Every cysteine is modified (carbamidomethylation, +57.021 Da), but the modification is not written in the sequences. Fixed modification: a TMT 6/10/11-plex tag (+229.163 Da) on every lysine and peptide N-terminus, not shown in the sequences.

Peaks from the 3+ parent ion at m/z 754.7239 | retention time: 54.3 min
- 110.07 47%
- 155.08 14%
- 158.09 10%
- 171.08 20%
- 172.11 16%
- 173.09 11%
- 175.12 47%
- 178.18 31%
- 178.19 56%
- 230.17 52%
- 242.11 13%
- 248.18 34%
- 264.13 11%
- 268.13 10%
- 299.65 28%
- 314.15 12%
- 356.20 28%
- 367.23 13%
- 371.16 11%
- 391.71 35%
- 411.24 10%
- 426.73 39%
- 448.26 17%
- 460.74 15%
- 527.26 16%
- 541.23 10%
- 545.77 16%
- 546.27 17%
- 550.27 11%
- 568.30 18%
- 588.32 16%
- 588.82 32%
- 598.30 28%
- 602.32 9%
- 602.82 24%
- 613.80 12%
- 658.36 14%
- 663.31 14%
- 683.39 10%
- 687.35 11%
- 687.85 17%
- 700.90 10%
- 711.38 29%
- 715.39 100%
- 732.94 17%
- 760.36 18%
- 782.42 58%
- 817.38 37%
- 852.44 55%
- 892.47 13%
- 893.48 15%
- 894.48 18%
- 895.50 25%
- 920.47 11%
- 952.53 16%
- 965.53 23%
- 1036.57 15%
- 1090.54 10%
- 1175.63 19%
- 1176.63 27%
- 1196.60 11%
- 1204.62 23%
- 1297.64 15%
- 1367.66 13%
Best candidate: HCALALGNCALHGGQAVQR
Match confidence: 99%
Share of listed intensity explained: 54%
Backbone bonds with an ion: 14 of 18
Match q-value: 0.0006
Protein: NAD(+) hydrolase SARM1 (SARM1, Q6SZW1)
Protein positions: 225-243
Observed mass: 2261.150 Da
Annotated peaks:
| m/z | ion |
|---|---|
| 175.12 | y(1) |
| 658.36 | y(6) |
| 715.39 | y(7) |
| 852.44 | y(8) |
| 426.73 | y(8)²⁺ |
| 965.53 | y(9) |
| 1036.57 | y(10) |
| 1196.60 | y(11) |
| 1367.66 | y(13) |
| 367.23 | b(1) |
| 527.26 | b(2) |
| 264.13 | b(2)²⁺ |
| 598.30 | b(3) |
| 299.65 | b(3)²⁺ |
| 711.38 | b(4) |
| 356.20 | b(4)²⁺ |
| 782.42 | b(5) |
| 391.71 | b(5)²⁺ |
| 895.50 | b(6) |
| 448.26 | b(6)²⁺ |
| 952.53 | b(7) |
| 613.80 | b(9)²⁺ |
| 1297.64 | b(10) |
| 158.09 | y(1)-NH3 |
| 683.39 | a(4) |
| 314.15 | int. GGQA |
| 110.07 | immonium H |
| 230.17 | intact tag |

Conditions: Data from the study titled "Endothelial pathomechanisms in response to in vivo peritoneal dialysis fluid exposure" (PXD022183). The sample was prepared from Homo sapiens. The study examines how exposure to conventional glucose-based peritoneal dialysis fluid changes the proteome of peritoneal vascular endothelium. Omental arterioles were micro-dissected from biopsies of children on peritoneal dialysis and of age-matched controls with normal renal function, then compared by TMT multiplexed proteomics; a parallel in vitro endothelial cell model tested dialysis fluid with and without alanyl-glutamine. Micro-dissected arteriolar rings lysed in urea/thiourea/CHAPS buffer, FASP tryptic digestion, TMT 10-plex labelling, pooled, high-pH reverse-phase offline fractionation, low-pH nano-LC-MS/MS with data-dependent top-15 HCD on Orbitrap. The peptides result from digestion with trypsin. Mass spectrometer Q Exactive, fragmentation HCD.